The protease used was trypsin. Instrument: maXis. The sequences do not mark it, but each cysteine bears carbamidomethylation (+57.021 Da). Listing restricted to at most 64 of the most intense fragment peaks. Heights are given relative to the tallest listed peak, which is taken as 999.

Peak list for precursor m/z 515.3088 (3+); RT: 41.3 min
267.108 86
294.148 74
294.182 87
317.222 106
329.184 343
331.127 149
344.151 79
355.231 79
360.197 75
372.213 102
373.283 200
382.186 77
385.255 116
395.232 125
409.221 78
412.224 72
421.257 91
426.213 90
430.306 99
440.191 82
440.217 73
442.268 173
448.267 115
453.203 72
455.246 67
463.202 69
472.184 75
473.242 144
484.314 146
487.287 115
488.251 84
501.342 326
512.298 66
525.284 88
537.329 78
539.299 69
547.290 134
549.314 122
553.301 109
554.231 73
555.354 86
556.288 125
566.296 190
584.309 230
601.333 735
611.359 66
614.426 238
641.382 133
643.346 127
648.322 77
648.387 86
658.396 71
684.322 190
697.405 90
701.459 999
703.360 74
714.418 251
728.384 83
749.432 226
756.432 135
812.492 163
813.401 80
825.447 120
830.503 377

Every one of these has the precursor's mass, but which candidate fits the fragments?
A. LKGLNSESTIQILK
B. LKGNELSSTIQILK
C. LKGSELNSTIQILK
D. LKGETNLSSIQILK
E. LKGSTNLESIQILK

The answer is E, LKGSTNLESIQILK.

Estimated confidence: high, 99%
Annotated peaks: 329.184 = TNL internal | 373.283 = y3 | 442.268 = SIQI internal | 484.314 = y4-NH3 | 487.287 = b5 | 501.342 = y4 | 584.309 = b6-NH3 | 601.333 = b6 | 614.426 = y5 | 701.459 = y6 | 714.418 = b7 | 812.492 = y7-H2O | 825.447 = b8-H2O | 830.503 = y7